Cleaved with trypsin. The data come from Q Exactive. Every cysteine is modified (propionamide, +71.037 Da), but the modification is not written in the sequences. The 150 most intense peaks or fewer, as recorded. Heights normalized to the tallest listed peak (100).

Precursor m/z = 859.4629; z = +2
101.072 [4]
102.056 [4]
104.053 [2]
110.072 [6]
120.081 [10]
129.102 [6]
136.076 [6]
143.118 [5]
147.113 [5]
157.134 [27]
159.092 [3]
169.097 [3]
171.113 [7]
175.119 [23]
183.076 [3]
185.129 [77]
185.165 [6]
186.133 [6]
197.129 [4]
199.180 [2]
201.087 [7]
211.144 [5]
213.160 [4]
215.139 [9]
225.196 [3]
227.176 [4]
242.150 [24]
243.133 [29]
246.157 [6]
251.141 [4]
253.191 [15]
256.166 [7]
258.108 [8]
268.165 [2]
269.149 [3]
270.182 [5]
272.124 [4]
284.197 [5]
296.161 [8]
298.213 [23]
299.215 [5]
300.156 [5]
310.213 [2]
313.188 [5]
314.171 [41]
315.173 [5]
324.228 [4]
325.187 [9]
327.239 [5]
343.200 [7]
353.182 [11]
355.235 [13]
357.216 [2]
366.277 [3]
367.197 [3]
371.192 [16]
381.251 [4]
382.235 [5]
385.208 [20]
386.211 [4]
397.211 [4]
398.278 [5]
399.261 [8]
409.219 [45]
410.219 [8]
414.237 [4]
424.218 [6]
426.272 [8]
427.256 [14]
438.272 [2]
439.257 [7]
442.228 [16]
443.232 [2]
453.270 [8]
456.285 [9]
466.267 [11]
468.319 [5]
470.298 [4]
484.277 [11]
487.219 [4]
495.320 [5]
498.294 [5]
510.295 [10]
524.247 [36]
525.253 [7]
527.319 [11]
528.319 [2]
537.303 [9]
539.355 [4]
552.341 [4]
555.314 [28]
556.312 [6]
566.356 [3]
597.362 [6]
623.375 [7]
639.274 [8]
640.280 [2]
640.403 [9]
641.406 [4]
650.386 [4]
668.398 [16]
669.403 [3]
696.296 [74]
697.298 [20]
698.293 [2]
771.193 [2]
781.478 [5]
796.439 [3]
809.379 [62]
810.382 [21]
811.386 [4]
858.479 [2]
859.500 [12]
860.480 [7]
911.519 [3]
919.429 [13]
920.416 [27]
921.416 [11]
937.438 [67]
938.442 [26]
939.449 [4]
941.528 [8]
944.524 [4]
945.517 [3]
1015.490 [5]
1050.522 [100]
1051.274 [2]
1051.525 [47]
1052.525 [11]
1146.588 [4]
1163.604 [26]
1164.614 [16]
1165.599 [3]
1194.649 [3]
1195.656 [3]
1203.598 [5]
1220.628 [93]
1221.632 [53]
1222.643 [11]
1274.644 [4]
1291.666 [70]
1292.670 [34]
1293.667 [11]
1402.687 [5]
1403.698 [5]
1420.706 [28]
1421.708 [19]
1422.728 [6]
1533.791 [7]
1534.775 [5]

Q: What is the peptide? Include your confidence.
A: LALEAGLLQIGDDYAR
Estimated probability: 0.99

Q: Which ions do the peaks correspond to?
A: 101.072 imm Q | 102.056 imm E | 136.076 imm Y | 143.118 internal GL-CO | 157.134 a2 | 171.113 internal GL | 175.119 y1 | 183.076 internal EA-H2O | 185.129 b2 | 186.133 b2 iso1 | 199.180 internal LL-CO | 201.087 internal EA | 215.139 internal LE-CO | 227.176 internal LL | 242.150 internal LQ | 243.133 internal LE | 246.157 y2 | 258.108 internal EAG | 284.197 internal GLL | 296.161 internal ALE-H2O | 298.213 b3 | 299.215 b3 iso1 | 314.171 internal ALE | 315.173 internal ALE iso1 | 355.235 internal LLQ | 371.192 internal LEAG | 385.208 internal ALEA | 386.211 internal ALEA iso1 | 399.261 a4 | 409.219 y3 | 410.219 y3 iso1 | 427.256 b4 | 468.319 internal LLQI | 470.298 a5 | 498.294 b5 | 524.247 y4 | 525.253 y4 iso1 | 527.319 a6 | 528.319 a6 iso1 | 537.303 b6-H2O | 555.314 b6 | 556.312 b6 iso1 | 639.274 y5 | 640.280 y5 iso1 | 640.403 a7 | 641.406 a7 iso1 | 650.386 b7-H2O | 668.398 b7 | 669.403 b7 iso1 | 696.296 y6 | 697.298 y6 iso1 | 781.478 b8 | 809.379 y7 | 810.382 y7 iso1 | 811.386 y7 iso2 | 919.429 y8-H2O | 920.416 y8-NH3 | 921.416 y8-NH3 iso1 | 937.438 y8 | 938.442 y8 iso1 | 939.449 y8 iso2 | 1050.522 y9 | 1051.525 y9 iso1 | 1052.525 y9 iso2 | 1146.588 y10-NH3 | 1163.604 y10 | 1164.614 y10 iso1 | 1203.598 y11-NH3 | 1220.628 y11 | 1221.632 y11 iso1 | 1222.643 y11 iso2 | 1274.644 y12-NH3 | 1291.666 y12 | 1292.670 y12 iso1 | 1293.667 y12 iso2 | 1402.687 y13-H2O | 1403.698 y13-H2O iso1 | 1420.706 y13 | 1421.708 y13 iso1 | 1533.791 y14

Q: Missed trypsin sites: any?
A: No missed cleavages.

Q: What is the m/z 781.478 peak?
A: The peak at m/z 781.478 is assigned to b8, which represents the first 8 residues (LALEAGLL), charge 1+.

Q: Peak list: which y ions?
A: y1, y2, y3, y4, y5, y6, y7, y8, y9, y10, y11, y12, y13 and y14.